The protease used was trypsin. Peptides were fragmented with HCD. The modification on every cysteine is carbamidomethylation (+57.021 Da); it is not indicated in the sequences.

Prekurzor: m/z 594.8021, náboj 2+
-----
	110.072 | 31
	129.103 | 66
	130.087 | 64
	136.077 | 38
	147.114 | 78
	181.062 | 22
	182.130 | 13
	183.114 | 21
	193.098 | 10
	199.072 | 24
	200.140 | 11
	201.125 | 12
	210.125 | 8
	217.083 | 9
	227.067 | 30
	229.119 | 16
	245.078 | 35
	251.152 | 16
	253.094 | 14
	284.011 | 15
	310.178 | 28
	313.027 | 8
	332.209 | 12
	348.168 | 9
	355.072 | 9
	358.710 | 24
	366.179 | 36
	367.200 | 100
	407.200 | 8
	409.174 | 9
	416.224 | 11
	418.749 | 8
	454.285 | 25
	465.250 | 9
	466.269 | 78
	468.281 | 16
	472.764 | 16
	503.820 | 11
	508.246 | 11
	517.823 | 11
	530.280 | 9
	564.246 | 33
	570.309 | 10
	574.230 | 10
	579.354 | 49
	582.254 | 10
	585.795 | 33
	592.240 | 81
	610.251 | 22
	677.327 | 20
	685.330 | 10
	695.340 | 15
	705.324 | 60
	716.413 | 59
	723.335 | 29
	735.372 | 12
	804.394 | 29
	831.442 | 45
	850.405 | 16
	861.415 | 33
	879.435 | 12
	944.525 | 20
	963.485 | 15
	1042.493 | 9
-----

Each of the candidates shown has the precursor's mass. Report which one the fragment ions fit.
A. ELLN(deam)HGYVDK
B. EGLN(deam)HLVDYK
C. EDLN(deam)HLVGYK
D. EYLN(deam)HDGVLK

C
The b and y ion matches total 3 for A, 5 for B, 16 for C and 3 for D.

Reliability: very high, 99%
Assignments: 110.07 (imm. H), 129.10 (y1-18), 130.09 (y1-17), 136.08 (imm. Y), 147.11 (y1), 201.13 (DL-28 internal), 217.08 (a2), 227.07 (b2-18), 229.12 (DL internal), 245.08 (b2), 251.15 (HL internal), 253.09 (N(deam)H internal), 310.18 (y2), 358.71 (y6(2+)), 366.18 (LN(deam)H internal), 367.20 (y3), 416.22 (y7(2+)), 465.25 (N(deam)HLV internal), 466.27 (y4), 472.76 (y8(2+)), 530.28 (y9(2+)), 579.35 (y5), 582.25 (a5), 585.80 (precursor-18(2+)), 592.24 (b5-18), 610.25 (b5), 695.34 (a6), 705.32 (b6-18), 716.41 (y6), 723.34 (b6), 804.39 (b7-18), 831.44 (y7), 861.42 (b8-18), 944.53 (y8), 1042.49 (b9)